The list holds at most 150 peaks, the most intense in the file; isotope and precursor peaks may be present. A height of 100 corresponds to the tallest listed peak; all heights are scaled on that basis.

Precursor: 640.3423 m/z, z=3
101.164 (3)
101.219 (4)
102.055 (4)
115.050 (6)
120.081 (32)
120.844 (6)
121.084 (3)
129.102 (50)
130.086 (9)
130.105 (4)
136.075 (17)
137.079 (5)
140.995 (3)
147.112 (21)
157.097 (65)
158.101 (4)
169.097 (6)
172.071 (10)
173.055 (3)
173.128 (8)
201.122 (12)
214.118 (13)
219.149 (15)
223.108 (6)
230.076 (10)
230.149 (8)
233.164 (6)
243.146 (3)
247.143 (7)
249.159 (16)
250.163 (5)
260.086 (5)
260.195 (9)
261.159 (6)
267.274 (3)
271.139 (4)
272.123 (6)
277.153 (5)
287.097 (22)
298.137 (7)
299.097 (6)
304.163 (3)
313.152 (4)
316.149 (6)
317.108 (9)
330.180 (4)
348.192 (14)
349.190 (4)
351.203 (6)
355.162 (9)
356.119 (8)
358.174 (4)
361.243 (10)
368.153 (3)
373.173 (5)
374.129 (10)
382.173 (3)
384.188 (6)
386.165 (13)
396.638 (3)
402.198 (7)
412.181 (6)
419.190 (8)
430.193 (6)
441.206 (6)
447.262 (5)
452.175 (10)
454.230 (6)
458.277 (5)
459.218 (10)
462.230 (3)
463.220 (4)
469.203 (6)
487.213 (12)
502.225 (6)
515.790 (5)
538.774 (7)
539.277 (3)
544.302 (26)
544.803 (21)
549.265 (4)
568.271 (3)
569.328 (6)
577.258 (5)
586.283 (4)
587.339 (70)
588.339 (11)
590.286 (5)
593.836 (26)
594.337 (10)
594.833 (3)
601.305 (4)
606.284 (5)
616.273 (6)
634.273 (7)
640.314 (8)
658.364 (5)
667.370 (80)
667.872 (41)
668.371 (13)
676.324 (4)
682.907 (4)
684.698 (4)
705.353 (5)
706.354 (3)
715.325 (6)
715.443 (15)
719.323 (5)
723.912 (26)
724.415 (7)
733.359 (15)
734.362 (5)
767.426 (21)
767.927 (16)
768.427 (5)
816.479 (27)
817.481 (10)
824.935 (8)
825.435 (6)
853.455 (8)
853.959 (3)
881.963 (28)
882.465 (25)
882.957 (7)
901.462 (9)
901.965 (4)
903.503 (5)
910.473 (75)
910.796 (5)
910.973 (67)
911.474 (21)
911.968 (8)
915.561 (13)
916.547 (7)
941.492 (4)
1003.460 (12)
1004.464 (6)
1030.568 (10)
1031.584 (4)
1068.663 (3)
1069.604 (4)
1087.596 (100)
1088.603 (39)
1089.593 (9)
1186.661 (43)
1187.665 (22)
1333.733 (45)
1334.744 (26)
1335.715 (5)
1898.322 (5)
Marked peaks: 147.112 -> y1 +K | 260.195 -> y2 +L | 361.243 -> y3 +T | 587.339 -> y5 +PE | 816.479 -> y7 +TK | 458.277 -> y8 2+ +V | 1030.568 -> y9 +D | 515.790 -> y9 2+ | 1087.596 -> y10 +G | 544.302 -> y10 2+ | 1186.661 -> y11 +V | 593.836 -> y11 2+ | 1333.733 -> y12 +F | 667.370 -> y12 2+ | 723.912 -> y13 2+ +I | 767.426 -> y14 2+ +S | 824.935 -> y15 2+ +D | 853.455 -> y16 2+ +G | 881.963 -> y17 2+ +G | 910.473 -> y18 2+ +G | 157.097 -> b2 +VG | 214.118 -> b3 +G | 271.139 -> b4 +G | 386.165 -> b5 +D | 586.283 -> b7 +SI | 130.086 -> y1-NH3 | 569.328 -> y5-H2O | 658.364 -> y12-H2O 2+ | 901.462 -> y18-H2O 2+ | 368.153 -> b5-H2O | 568.271 -> b7-H2O | 129.102 -> a2 | 243.146 -> a4 | 358.174 -> a5 | 115.050 -> internal-GG | 172.071 -> internal-GGG | 173.055 -> internal-GD | 173.128 -> internal-SI-CO | 201.122 -> internal-SI | 219.149 -> internal-FV-CO | 230.076 -> internal-GGD | 230.149 -> internal-TK | 233.164 -> internal-IF-CO | 247.143 -> internal-FV | 260.086 -> internal-GDS | 261.159 -> internal-IF | 272.123 -> internal-VGD | 287.097 -> internal-GGGD | 298.137 -> internal-DSI-H2O | 304.163 -> internal-FVG | 316.149 -> internal-DSI | 317.108 -> internal-GGDS | 330.180 -> internal-SIF-H2O | 348.192 -> internal-SIF | 373.173 -> internal-GDSI | 419.190 -> internal-FVGD | 447.262 -> internal-SIFV | 463.220 -> internal-DSIF | 102.055 -> E immonium | 120.081 -> F immonium | 121.084 -> F immonium 13C | 130.105 -> a2 13C | 158.101 -> b2 13C | 544.803 -> y10 2+ 13C | 588.339 -> y5 13C | 594.337 -> y11 2+ 13C | 667.872 -> y12 2+ 13C | 668.371 -> y12 2+ 13C2 | 724.415 -> y13 2+ 13C | 767.927 -> y14 2+ 13C | 768.427 -> y14 2+ 13C2 | 817.481 -> y7 13C | 825.435 -> y15 2+ 13C | 853.959 -> y16 2+ 13C | 882.465 -> y17 2+ 13C | 901.965 -> y18-H2O 2+ 13C | 910.973 -> y18 2+ 13C | 911.474 -> y18 2+ 13C2 | 911.968 -> y18 2+ 13C3 | 1088.603 -> y10 13C | 1187.665 -> y11 13C | 1334.744 -> y12 13C
Peptide: VGGGDSIFVGDVTKPETLK
Confidence in the match: 99%
Precursor error: +0.2 ppm
Intensity explained: 77%
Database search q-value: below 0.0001
From protein: NAD(P)-binding domain-containing protein (AXG93_3437s1150, A0A176W1I1)
Order not fixed by the main ion series: T13-K14, P15-E16

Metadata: The analysed material came from Marchantia polymorpha. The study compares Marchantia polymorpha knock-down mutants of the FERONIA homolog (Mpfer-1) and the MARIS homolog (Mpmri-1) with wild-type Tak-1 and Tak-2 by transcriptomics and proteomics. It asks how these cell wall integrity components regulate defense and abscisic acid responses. Sample details: run type: fraction series; material: thallus with rhizoids; pooled conditions: Tak-1, Tak-2, Mpfer-1, Mpmri-1; extract: strong cation exchange fractionation; fraction: SCX fraction 8. Digestion protease: trypsin. Instrument: Q Exactive Plus (fragmentation by HCD).